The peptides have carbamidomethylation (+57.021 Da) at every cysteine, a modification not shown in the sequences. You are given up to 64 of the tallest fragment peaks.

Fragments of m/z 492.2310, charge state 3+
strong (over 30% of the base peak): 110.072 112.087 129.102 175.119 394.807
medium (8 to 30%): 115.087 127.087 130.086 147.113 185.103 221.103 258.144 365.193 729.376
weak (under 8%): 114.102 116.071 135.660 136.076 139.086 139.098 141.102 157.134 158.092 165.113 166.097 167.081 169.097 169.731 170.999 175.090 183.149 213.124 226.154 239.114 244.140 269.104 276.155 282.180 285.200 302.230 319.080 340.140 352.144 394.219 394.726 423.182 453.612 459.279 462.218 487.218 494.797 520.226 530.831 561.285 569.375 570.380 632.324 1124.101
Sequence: AMHT(ph)PKPAVGEEK
Conf.: secure
Calculated mass: 1473.6687 Da
Share of listed intensity explained: 33%
Organism: Homo sapiens
Residues the ladder does not order: A1-H3, T4-K6, G10-E11
Peak assignments:
110.072	immonium H
129.102	y(1)-H2O
130.086	y(1)-NH3
147.113	y(1)
175.090	a(2)
258.144	y(2)-H2O
276.155	y(2)
340.140	b(3)
365.193	y(7)^2+
423.182	b(4)-H3PO4
462.218	y(4)
561.285	y(5)
632.324	y(6)
729.376	y(7)

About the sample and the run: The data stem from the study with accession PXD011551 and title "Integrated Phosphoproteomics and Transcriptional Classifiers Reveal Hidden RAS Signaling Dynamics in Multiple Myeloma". The sample was taken from Homo sapiens. Peptides were generated by digestion with trypsin. Recorded with HCD fragmentation (instrument: Q Exactive Plus).